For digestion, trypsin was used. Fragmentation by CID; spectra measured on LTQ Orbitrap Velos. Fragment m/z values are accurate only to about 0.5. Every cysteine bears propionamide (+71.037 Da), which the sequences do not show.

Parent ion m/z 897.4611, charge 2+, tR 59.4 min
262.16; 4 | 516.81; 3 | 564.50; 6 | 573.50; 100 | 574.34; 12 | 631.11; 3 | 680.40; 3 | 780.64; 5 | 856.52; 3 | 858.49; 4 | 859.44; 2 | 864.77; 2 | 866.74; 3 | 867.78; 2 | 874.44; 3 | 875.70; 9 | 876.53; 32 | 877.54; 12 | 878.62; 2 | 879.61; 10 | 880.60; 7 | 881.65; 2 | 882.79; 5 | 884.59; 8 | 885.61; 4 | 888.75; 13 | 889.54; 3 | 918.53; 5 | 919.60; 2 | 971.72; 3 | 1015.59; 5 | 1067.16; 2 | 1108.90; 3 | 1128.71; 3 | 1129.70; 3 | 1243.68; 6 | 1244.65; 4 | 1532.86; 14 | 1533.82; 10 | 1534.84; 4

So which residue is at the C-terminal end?
Arginine [R].

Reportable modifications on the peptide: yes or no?
None to report.

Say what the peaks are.
y2 262.16, y6 680.40, y8 876.53, y9^2 516.81, y10^2 573.50, y11^2 631.11, y13^2 780.64, b7 918.53, b13 1532.86, y8-H2O 858.49, y10-NH3 1128.71, y10-H2O^2 564.50, y11-NH3 1243.68, prec-H2O^2 888.75, y8 iso1 877.54, b7 iso1 919.60, y10-NH3 iso1 1129.70, y11-NH3 iso1 1244.65, b13 iso1 1533.82

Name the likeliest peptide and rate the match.
SFWIDIRPVSTTESR, almost certain

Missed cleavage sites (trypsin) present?
There are none.

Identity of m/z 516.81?
mz=516.81; ion=y9^2; description=the last 9 residues (RPVSTTESR), charge 2+